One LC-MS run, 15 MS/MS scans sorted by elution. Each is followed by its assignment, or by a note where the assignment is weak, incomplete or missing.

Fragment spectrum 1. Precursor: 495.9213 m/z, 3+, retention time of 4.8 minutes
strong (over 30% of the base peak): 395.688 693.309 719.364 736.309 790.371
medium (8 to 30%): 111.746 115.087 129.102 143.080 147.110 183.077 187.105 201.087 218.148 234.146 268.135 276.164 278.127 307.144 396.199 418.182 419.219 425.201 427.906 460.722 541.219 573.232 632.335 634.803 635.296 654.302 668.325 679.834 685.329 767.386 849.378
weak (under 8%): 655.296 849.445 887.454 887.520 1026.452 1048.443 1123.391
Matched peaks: 129.102 [y1-H2O], 218.148 [y2], 541.219 [b6], 632.335 [y7], 634.803 [b14++], 654.302 [b7], 719.364 [y8], 767.386 [b8]
Potential peptides:
1) M(+15.99)GHAGAIISGGKGDAK, 90%
Modified residues: oxidation on M1 | Formula: C61H104N20O21S | Mass error: +1.0 ppm | Observed mass: 1484.742 Da

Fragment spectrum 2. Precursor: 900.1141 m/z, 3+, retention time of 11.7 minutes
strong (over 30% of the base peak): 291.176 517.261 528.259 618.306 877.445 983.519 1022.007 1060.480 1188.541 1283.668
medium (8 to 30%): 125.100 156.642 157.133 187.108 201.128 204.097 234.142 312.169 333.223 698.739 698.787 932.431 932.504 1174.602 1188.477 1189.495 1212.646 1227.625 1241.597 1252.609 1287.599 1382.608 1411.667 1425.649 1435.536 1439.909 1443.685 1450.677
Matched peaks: 157.133 [a2], 187.108 [y2-NH3], 517.261 [y5], 528.259 [b5], 618.306 [y6], 877.445 [b15++], 1022.007 [y19++], 1060.480 [y11], 1188.541 [y12], 1283.668 [b11], 1287.599 [y13]
Potential peptides:
1) AIDDIKKQNEQQVQDAANATPESGK, 90%
Modified residues: none | Formula: C111H184N34O44 | Mass error: -0.0 ppm | Observed mass: 2697.320 Da

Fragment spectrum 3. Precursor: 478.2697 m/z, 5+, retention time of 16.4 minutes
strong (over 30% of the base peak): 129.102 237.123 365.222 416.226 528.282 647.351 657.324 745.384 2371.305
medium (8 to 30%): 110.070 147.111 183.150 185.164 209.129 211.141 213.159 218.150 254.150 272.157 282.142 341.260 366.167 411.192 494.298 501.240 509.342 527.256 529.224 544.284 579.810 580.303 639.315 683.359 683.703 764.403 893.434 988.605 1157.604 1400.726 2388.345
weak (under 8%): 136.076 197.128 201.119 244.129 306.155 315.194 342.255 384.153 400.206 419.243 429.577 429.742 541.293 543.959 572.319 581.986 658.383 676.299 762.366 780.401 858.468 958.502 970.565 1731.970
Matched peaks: 110.070 [imm H], 136.076 [imm Y], 211.141 [b2-NH3], 306.155 [PAH internal], 315.194 [b6-NH3++], 341.260 [b3], 416.226 [y4], 419.243 [IPAH internal], 494.298 [b9++], 509.342 [b5], 527.256 [y5-NH3], 544.284 [y5], 647.351 [PAHLLD internal], 970.565 [b9-NH3], 1157.604 [y10], 1400.726 [y12]
Potential peptides:
1) KVIPAHLLDDKTVYHIQPSGR, 90%
Modified residues: none | Formula: C108H175N31O30 | Mass error: +0.0 ppm | Observed mass: 2386.312 Da

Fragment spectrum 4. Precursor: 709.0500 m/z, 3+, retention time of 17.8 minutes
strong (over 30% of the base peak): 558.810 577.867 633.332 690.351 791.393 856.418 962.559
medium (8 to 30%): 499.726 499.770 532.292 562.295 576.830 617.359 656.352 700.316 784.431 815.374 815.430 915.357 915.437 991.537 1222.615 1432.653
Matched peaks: 532.292 [b11++], 558.810 [b12-H2O++], 562.295 [y6], 617.359 [b13++], 633.332 [y7], 690.351 [y8], 791.393 [y9], 962.559 [b10]
Potential peptides:
1) LGEPRPVAAATAVTTGAATAGSR, 90%
Modified residues: none | Formula: C89H153N29O31 | Mass error: -0.3 ppm | Observed mass: 2124.128 Da

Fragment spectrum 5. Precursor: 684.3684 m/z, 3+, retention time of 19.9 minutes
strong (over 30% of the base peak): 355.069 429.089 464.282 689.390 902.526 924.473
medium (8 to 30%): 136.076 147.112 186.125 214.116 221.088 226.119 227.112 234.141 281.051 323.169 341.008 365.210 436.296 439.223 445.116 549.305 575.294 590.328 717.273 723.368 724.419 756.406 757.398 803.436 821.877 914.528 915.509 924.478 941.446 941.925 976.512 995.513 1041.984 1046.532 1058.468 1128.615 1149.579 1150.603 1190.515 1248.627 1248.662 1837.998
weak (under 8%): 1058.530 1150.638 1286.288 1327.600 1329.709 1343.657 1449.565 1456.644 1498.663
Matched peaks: 147.112 [y1], 186.125 [a2], 214.116 [b2], 226.119 [PGA internal], 234.141 [y2], 323.169 [PGAP internal], 439.223 [b5], 464.282 [PPGLV internal], 575.294 [y12++], 803.436 [b9], 902.526 [b10], 924.478 [y9], 995.513 [y10], 1149.579 [y12], 1248.662 [y13], 1837.998 [y20]
Potential peptides:
1) NVPGAPPGLVPGAPAPAQPESK, 90%
Modified residues: none | Formula: C92H147N25O28 | Mass error: -0.7 ppm | Observed mass: 2050.083 Da

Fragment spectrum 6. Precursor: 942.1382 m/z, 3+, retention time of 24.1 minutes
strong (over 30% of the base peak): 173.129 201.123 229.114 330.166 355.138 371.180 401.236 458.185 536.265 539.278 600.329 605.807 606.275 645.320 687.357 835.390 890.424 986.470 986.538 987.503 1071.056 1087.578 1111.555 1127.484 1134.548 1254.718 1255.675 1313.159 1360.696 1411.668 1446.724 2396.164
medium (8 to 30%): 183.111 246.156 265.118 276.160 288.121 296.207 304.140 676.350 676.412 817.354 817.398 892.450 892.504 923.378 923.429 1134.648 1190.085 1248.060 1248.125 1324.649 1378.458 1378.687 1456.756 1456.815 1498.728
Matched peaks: 173.129 [a2], 183.111 [b2-H2O], 201.123 [b2], 265.118 [YT internal], 330.166 [b3], 539.278 [b6-H2O], 600.329 [y5], 687.357 [y6], 890.424 [y17++], 1087.578 [y10], 1134.548 [y21++], 1190.085 [y23-NH3++], 1248.125 [y24++], 1360.696 [y13-H2O], 1378.687 [y13], 1446.724 [b14], 2396.164 [y23]
Potential peptides:
1) TVEVGAQNVFDKASGAYTGEISPEQVK, 90%
Modified residues: none | Formula: C123H194N32O44 | Mass error: +0.0 ppm | Observed mass: 2823.393 Da

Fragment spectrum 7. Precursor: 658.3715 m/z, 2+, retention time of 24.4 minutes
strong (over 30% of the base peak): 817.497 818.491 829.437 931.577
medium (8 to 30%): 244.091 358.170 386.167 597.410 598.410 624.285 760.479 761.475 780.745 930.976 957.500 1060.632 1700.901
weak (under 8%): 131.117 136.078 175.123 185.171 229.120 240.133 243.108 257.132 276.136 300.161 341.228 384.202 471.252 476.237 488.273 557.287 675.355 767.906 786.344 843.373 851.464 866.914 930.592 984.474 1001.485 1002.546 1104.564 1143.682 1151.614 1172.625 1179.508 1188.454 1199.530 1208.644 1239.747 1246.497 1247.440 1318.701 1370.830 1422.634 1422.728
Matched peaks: 136.078 [imm Y], 386.167 [b4], 597.410 [y5], 760.479 [y6], 817.497 [y7], 930.592 [y8]
Potential peptides:
1) AANEIGYPLIVR, 90%
Modified residues: none | Formula: C60H98N16O17 | Mass error: -0.9 ppm | Observed mass: 1314.728 Da

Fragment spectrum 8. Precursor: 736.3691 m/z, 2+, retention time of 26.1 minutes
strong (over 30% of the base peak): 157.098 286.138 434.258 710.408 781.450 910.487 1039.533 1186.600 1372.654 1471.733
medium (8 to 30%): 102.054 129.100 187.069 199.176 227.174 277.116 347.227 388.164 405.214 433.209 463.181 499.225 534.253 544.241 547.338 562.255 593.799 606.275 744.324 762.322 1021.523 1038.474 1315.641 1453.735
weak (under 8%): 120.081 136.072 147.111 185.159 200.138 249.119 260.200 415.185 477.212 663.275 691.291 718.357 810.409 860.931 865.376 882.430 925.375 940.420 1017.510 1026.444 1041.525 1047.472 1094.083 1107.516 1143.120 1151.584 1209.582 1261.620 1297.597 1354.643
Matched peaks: 102.054 [imm E], 120.081 [imm F], 129.100 [a2], 147.111 [y1], 157.098 [b2], 260.200 [y2], 277.116 [EF internal], 286.138 [b3], 347.227 [y3], 405.214 [a4], 433.209 [b4], 434.258 [y4], 463.181 [GEFE internal], 534.253 [a5], 544.241 [b5-H2O], 547.338 [y5], 562.255 [b5], 593.799 [y10++], 691.291 [b6], 710.408 [y6], 744.324 [b7-H2O], 762.322 [b7], 781.450 [y7], 910.487 [y8], 1021.523 [y9-H2O], 1038.474 [b9], 1039.533 [y9], 1107.516 [b10-H2O], 1186.600 [y10], 1315.641 [y11], 1354.643 [y12-H2O], 1372.654 [y12], 1471.733 [parent]
Potential peptides:
1) VGEFEEAYISSLK, 99%
Modified residues: none | Formula: C67H102N14O23 | Mass error: -0.4 ppm | Observed mass: 1470.724 Da

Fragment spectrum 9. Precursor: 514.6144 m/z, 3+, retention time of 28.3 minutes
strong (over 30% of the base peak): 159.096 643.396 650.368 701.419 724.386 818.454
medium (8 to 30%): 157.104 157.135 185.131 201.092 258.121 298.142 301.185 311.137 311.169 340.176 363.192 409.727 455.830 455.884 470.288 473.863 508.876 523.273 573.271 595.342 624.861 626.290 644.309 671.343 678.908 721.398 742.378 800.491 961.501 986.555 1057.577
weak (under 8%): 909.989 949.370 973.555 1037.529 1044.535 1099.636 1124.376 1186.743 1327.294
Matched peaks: 157.135 [a2], 185.131 [b2], 298.142 [EPA internal], 409.727 [y8++], 595.342 [b6], 650.368 [y6], 721.398 [y7], 724.386 [b7], 818.454 [y8], 961.501 [b10-H2O], 1044.535 [y10]
Potential peptides:
1) IAAELPEPASLAGFR, 90%
Modified residues: none | Formula: C70H112N18O21 | Mass error: -2.3 ppm | Observed mass: 1540.821 Da
Likely co-fragmented peptide: GVNTLADAVSVTLGPK, charge 3, m/z 514.62; its peaks: 301.185 [y3], 701.419 [y7], 800.491 [y8], 986.555 [y10]

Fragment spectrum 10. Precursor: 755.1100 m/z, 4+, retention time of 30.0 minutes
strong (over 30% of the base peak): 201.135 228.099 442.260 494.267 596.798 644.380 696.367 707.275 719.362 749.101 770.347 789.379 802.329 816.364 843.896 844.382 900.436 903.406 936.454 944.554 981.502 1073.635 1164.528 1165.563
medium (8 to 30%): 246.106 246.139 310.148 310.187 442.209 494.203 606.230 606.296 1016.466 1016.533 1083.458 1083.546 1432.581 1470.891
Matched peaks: 494.267 [y4], 606.296 [y10++], 789.379 [y7], 843.896 [y14++], 900.436 [y15++], 903.406 [b24+++], 936.454 [y8], 1083.546 [y9]
Potential peptides:
1) DISENKSLEDSLFAEQQFFASHPSYK, 90%
Modified residues: none | Formula: C135H197N33O46 | Mass error: +0.6 ppm | Observed mass: 3016.411 Da

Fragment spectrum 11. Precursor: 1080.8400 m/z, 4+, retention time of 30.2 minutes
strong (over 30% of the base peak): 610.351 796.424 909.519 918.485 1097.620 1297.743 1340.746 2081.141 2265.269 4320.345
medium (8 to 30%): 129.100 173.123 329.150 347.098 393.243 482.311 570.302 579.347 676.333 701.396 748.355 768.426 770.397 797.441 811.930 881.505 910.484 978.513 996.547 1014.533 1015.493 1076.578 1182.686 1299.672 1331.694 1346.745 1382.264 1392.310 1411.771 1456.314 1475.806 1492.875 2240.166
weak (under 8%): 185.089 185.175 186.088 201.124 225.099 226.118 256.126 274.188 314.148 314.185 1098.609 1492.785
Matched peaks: 201.124 [IS internal], 225.099 [HS internal], 226.118 [PQ internal], 393.243 [y3], 579.347 [y5], 770.397 [b14++], 796.424 [b7], 811.930 [b15-H2O++], 909.519 [b8], 996.547 [b9], 1076.578 [parent-NH3++++], 1097.620 [y20++], 1182.686 [y22++], 1340.746 [y25++], 1382.264 [y26-H2O++], 1411.771 [b13], 1492.875 [y13], 2081.141 [y19], 2240.166 [b21], 2265.269 [y21], 4320.345 [parent]
Potential peptides:
1) (+42.01)-SRPQVSVISTKGEQTSTQVALPSVFSAPVRPDIVHSVFVK, 90%
Modified residues: acetylation on the N-terminus | Formula: C193H315N53O59 | Mass error: +0.7 ppm | Observed mass: 4319.331 Da

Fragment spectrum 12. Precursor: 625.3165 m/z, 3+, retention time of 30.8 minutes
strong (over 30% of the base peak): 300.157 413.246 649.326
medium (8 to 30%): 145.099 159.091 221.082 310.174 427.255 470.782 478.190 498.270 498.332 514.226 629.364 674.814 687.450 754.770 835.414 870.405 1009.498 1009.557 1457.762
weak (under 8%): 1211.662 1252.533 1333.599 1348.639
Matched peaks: 159.091 [imm W], 300.157 [b3], 413.246 [b4], 427.255 [AELI internal], 649.326 [y5], 674.814 [y11++], 835.414 [y6], 1348.639 [y11]
Potential peptides:
1) VAELIPGTEEWPTFER, 90%
Modified residues: none | Formula: C86H128N20O27 | Mass error: +1.0 ppm | Observed mass: 1872.928 Da

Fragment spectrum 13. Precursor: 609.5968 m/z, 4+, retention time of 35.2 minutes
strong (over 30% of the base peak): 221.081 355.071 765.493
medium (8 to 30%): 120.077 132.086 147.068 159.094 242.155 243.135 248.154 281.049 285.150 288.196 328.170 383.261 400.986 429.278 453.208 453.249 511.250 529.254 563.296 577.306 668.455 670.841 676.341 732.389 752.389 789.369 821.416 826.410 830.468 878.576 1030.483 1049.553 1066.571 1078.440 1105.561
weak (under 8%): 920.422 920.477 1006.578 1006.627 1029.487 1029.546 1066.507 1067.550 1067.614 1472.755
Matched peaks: 243.135 [b2], 511.250 [b5-H2O], 529.254 [b5], 668.455 [y6], 765.493 [y7], 878.576 [y8], 1006.627 [y9], 1105.561 [b11]
Potential peptides:
1) ELGTQPPPVADPNLQLPPIILGR, 90%
Modified residues: none | Formula: C111H183N29O32 | Mass error: -0.1 ppm | Observed mass: 2434.358 Da

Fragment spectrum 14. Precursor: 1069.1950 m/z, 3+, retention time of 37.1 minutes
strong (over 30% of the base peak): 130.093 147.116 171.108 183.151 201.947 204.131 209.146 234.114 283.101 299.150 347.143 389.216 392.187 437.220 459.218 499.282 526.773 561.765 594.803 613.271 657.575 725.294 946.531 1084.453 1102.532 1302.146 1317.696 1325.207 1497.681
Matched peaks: 725.294 [b6], 946.531 [y9], 1084.453 [b9], 1317.696 [y14]
Potential peptides:
1) HVC(+57.02)DNVLMDYDALKDVGSGLGTAAVIVMNK, 60%
2) something else, 40%
Observed mass: 3204.563 Da

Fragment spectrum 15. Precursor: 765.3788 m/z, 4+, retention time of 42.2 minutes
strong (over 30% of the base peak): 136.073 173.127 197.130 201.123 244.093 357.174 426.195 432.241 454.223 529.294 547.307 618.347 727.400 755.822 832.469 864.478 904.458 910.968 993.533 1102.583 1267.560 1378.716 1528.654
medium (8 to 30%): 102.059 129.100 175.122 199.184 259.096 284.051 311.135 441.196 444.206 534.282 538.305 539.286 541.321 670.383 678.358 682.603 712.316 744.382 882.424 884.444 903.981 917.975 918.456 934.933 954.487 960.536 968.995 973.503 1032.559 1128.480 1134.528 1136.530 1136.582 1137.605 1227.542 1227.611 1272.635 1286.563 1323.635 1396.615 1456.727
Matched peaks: 173.127 [a2], 201.123 [b2], 357.174 [NEL internal], 426.195 [b4-H2O], 444.206 [b4], 529.294 [y5-H2O], 539.286 [b5-H2O], 547.307 [y5], 618.347 [y6], 670.383 [b6], 864.478 [y8], 904.458 [b16++], 993.533 [y9], 1378.716 [b12]
Potential peptides:
1) TVNELLPFLHDVAQDDEEEVFAELGTK, 90%
Modified residues: none | Formula: C136H208N32O48 | Mass error: +1.4 ppm | Observed mass: 3057.486 Da

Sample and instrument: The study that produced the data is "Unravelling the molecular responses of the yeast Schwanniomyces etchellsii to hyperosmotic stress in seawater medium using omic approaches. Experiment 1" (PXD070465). Sample details: organism: Schwanniomyces etchellsii; strain: CECT 11406; material: yeast cells. Digest: trypsin. Analysis was carried out on TripleTOF 6600+.